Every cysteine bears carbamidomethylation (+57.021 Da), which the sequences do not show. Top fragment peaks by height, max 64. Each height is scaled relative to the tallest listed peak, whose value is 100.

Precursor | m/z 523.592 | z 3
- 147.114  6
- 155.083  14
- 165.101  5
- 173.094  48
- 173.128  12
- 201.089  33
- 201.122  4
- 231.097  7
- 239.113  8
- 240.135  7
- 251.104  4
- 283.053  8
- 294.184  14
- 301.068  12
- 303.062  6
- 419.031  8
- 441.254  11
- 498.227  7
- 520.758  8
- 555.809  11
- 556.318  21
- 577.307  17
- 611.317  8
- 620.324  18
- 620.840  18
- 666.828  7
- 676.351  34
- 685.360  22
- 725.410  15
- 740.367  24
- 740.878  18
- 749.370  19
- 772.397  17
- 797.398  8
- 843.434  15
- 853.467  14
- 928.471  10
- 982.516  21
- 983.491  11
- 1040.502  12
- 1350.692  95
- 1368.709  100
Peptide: AEEEKEQGNLFFK - near certain
Mods: none | Chemical formula: C70H105N17O24 | Explained intensity: 58% | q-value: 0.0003 | Measured neutral mass: 1567.754 Da
Peak annotations:
- y_1, 147.114
- a_2, 173.094
- b_2, 201.089
- y_2, 294.184
- y_3, 441.254
- y_9 2+, 555.809
- y_10-H2O 2+, 611.317
- y_10 2+, 620.324
- y_6, 725.410
- y_12-H2O 2+, 740.367
- y_12 2+, 749.370
- y_7, 853.467
- y_8, 982.516
- y_11-H2O, 1350.692
- y_11, 1368.709

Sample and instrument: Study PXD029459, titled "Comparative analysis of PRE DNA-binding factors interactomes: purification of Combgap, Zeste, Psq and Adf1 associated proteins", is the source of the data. The sample is from Drosophila melanogaster. Sample conditions: strain: S2 cells; material: nuclear extract; extract: immunoprecipitation eluate. Proteins were subjected to digestion with trypsin. Instrument of acquisition: Orbitrap Fusion Lumos.